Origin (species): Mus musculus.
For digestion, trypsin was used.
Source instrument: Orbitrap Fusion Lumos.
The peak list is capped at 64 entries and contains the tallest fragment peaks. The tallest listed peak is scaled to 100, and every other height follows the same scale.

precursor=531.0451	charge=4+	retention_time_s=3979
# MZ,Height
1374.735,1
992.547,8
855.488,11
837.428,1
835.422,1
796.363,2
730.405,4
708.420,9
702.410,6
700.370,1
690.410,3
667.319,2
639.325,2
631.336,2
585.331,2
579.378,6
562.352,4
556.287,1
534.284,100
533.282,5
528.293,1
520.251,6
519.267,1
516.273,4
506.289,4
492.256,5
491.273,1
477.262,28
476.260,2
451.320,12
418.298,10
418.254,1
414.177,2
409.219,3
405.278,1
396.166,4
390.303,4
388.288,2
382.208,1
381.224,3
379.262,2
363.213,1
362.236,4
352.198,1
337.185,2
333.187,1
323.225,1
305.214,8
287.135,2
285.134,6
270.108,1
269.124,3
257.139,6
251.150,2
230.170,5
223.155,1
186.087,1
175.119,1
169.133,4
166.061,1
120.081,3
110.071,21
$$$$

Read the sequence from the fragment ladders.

The precursor is at m/z 531.0451, its charge is 4+, and its neutral mass is 2120.151 Da.

y ladder, read from the C-terminal end, beginning with water plus a proton (19.018):
y1 451.320: +432.302 = K(+304.21)
y2 579.378: +128.058 = Q
y3 708.420: +129.042 = E
y4 855.488: +147.068 = F
y5 992.547: +137.059 = H
From: last y ion; to: whole peptide (MH+); difference: 1128.61 = a gap of unknown composition

Reading from the N-terminal end, the b series starts at a proton (1.007):
b1 362.236: +361.229 = G with the terminal +304.21
b2 477.262: +115.026 = D
b3 534.284: +57.022 = G
b4 631.336: +97.052 = P
b5 730.405: +99.069 = V

From b 730.405, y 992.547 and the neutral mass: 399.21 = a gap of unknown composition

These steps get as far as [TMTpro]-GDGPV(399.21 Da)HFEQK[TMTpro], leaving the gaps open.

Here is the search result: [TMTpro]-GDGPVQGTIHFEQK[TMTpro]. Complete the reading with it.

QGTI accounts for the 399.21 gap (calc. 399.212).
Its calculated mass is 2120.151 Da, and the precursor gives 2120.151.

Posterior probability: 0.99
Fragment annotation:
| m/z | ion |
|---|---|
| 110.071 | immonium H |
| 120.081 | immonium F |
| 186.087 | int. QG |
| 223.155 | int. IH-CO |
| 251.150 | int. IH |
| 257.139 | int. HF-CO |
| 269.124 | int. QGT-H2O |
| 270.108 | int. DGP |
| 285.134 | int. HF |
| 287.135 | int. QGT |
| 305.214 | whole tag |
| 352.198 | int. TIH |
| 362.236 | b1 |
| 382.208 | int. GPVQ |
| 396.166 | int. HFE-H2O |
| 409.219 | int. GTIH |
| 414.177 | int. HFE |
| 451.320 | y1 |
| 477.262 | b2 |
| 506.289 | a3 |
| 516.273 | b3-H2O |
| 534.284 | b3 |
| 562.352 | y2-NH3 |
| 579.378 | y2 |
| 631.336 | b4 |
| 690.410 | y3-H2O |
| 702.410 | a5 |
| 708.420 | y3 |
| 730.405 | b5 |
| 855.488 | y4 |
| 992.547 | y5 |
| 1374.735 | y9-NH3 |